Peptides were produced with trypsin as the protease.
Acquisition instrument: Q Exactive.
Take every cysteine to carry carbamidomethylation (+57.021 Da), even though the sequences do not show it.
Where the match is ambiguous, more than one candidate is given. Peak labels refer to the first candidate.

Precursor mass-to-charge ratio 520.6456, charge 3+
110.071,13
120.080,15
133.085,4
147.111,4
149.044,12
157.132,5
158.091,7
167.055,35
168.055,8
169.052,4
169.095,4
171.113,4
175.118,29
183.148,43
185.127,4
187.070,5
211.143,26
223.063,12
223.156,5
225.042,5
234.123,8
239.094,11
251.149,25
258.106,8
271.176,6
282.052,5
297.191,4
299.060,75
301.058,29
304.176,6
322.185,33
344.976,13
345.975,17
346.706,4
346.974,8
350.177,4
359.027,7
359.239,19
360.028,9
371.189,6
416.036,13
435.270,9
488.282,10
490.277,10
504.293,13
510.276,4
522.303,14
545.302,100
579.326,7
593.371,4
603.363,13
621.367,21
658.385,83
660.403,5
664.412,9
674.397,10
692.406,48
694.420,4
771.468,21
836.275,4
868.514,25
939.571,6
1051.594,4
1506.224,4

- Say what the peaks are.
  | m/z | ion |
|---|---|
| 110.071 | immonium H |
| 157.132 | internal AL-CO |
| 158.091 | y1-NH3 |
| 169.095 | internal AP |
| 171.113 | internal VA |
| 175.118 | y1 |
| 183.148 | internal PL-CO |
| 185.127 | internal AL |
| 187.070 | internal GE |
| 211.143 | internal PL |
| 223.156 | a2 |
| 251.149 | b2 |
| 258.106 | internal GEA |
| 271.176 | y2-NH3 |
| 304.176 | b3-H2O |
| 322.185 | b3 |
| 346.706 | b7^2+ |
| 359.239 | y3 |
| 371.189 | internal LGEA |
| 435.270 | b4 |
| 488.282 | y4 |
| 504.293 | b5-H2O |
| 522.303 | b5 |
| 545.302 | y5 |
| 593.371 | a6 |
| 603.363 | b6-H2O |
| 621.367 | b6 |
| 658.385 | y6 |
| 664.412 | a7 |
| 674.397 | b7-H2O |
| 692.406 | b7 |
| 771.468 | y7 |
| 868.514 | y8 |

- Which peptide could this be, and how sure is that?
  LHALSVAPLLGEAIR
Match confidence: 0.99

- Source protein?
  Ribose-phosphate pyrophosphokinase (prsA, A0A0K2G8Y7), residues 286 to 300.

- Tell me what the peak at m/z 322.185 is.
  m/z 322.185 = b3; the first 3 residues (LHA), charge 1+.